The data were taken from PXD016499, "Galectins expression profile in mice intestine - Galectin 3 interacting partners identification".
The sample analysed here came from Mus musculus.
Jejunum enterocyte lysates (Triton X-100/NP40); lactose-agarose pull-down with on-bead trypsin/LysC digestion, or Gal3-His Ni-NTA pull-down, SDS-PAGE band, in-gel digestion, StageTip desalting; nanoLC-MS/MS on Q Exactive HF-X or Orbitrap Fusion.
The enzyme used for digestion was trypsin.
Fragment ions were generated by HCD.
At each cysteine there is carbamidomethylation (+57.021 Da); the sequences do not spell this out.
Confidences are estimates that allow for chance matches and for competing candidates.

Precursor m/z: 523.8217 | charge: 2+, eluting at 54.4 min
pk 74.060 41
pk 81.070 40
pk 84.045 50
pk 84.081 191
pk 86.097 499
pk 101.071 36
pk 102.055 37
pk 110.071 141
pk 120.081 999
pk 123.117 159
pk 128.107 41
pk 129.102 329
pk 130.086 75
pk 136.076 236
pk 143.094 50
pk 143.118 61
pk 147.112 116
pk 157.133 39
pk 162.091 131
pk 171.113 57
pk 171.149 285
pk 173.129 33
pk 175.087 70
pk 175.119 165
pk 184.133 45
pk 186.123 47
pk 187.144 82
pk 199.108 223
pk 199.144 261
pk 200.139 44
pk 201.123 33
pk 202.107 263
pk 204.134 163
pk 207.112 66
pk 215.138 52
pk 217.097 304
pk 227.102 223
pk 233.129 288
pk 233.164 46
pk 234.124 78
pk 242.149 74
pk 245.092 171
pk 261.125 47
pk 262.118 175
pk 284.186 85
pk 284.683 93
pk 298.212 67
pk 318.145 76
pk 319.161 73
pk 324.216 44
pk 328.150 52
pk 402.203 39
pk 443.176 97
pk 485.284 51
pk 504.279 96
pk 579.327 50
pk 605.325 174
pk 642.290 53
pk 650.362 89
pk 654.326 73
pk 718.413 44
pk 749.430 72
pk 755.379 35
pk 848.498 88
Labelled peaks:
175.119,y1 +R
579.327,y4 +IQY
650.362,y5 +A
749.430,y6 +V
848.498,y7 +V
199.144,b2 +VV
298.212,b3 +V
171.149,a2
84.045,Q-NH3 immonium
86.097,L/I immonium
101.071,Q immonium
136.076,Y immonium
Proposed peptide: VVVVAIQYR
Estimated probability: 80%